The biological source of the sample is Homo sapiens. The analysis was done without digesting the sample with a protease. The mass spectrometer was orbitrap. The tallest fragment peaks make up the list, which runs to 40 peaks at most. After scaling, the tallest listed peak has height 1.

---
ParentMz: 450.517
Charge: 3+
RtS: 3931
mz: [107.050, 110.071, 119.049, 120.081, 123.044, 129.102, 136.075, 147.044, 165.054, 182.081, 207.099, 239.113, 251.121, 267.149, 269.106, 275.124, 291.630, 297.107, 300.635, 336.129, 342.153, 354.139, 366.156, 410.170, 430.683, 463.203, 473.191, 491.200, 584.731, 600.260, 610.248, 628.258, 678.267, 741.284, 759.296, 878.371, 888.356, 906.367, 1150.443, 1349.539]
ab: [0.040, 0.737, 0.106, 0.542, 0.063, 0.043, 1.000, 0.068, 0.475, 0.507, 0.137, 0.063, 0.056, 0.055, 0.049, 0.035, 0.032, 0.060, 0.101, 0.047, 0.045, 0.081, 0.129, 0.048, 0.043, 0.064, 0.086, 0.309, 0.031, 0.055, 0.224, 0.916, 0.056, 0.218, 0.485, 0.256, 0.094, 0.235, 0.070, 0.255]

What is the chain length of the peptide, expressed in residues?
10 residues in total.

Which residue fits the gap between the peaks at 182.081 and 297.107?
Between the peaks lies a gap of 115.026, matching aspartate (D), for which the residue mass is 115.027.

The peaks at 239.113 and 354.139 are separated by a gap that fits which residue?
Observed 115.026, residue mass 115.027, matched to aspartate (D).

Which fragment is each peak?
imm. H at 110.07 | imm. F at 120.08 | imm. Y at 136.08 | y(1)+ at 182.08 | b(2)+ at 239.11 | int. HM at 269.11 | int. HH at 275.12 | y(2)+ at 297.11 | b(3)-H2O+ at 336.13 | b(3)+ at 354.14 | int. FFD at 410.17 | a(4)+ at 463.20 | b(4)-H2O+ at 473.19 | b(4)+ at 491.20 | b(9)++ at 584.73 | a(5)+ at 600.26 | b(5)-H2O+ at 610.25 | b(5)+ at 628.26 | b(6)-H2O+ at 741.28 | b(6)+ at 759.30 | a(7)+ at 878.37 | b(7)-H2O+ at 888.36 | b(7)+ at 906.37 | b(9)-H2O+ at 1150.44 | precursor+ at 1349.54

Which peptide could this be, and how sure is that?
{"HTDHHMFFDY": "very strong"}

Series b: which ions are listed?
b2, b3, b4, b5, b6, b7 and b9.

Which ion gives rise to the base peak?
Assignment for m/z 136.075: imm. Y, i.e. the immonium ion of tyrosine.